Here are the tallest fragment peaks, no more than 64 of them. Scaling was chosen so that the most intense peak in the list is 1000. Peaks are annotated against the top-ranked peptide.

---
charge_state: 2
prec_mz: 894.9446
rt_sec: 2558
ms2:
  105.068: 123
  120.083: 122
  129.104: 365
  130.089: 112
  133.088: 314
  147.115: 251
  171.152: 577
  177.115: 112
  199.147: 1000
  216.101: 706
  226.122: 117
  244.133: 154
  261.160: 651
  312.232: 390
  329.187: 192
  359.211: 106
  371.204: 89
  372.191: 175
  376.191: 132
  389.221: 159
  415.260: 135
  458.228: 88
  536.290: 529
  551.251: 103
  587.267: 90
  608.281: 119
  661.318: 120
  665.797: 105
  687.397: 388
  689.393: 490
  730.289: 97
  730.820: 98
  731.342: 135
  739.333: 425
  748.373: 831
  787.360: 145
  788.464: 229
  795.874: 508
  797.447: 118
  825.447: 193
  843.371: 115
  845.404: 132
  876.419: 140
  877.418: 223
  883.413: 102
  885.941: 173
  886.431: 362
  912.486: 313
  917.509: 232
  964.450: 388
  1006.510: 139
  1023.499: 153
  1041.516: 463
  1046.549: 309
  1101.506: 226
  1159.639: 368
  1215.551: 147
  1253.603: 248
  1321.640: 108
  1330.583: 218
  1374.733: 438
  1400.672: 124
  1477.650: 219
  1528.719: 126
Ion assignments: immonium F at 120.08, y1-H2O at 129.10, y1-NH3 at 130.09, y1 at 147.12, a2 at 171.15, b2 at 199.15, y2-NH3 at 244.13, y2 at 261.16, b3 at 312.23, y3-NH3 at 372.19, internal IFD at 376.19, y3 at 389.22, y4 at 536.29, y10^2 at 608.28, y11^2 at 665.80, y12-NH3^2 at 730.82, y6-NH3 at 731.34, y12^2 at 739.33, y6 at 748.37, y13-NH3^2 at 787.36, y13^2 at 795.87, y14^2 at 845.40, y7 at 877.42, precursor-H2O^2 at 885.94, precursor-NH3^2 at 886.43, y8 at 964.45, b9-H2O at 1023.50, b9 at 1041.52, y9 at 1101.51, y10 at 1215.55, b11 at 1253.60, y11 at 1330.58, b12 at 1400.67, y12 at 1477.65, b13 at 1528.72
Plausible peptides: {"VVIFDNHSEPDFQNK": "99%"}
Elemental formula: C80H117N21O26; Theoretical neutral mass: 1787.8479 Da; Precursor mass error: +15.0 ppm; Explained intensity: 63%; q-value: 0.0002; Protein's organism: Carnobacterium divergens; Order taken from the database: P10-D11

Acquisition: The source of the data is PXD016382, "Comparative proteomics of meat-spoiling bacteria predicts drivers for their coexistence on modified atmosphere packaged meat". The digest was prepared with trypsin. Mass spectrometer Q Exactive HF-X, fragmentation HCD.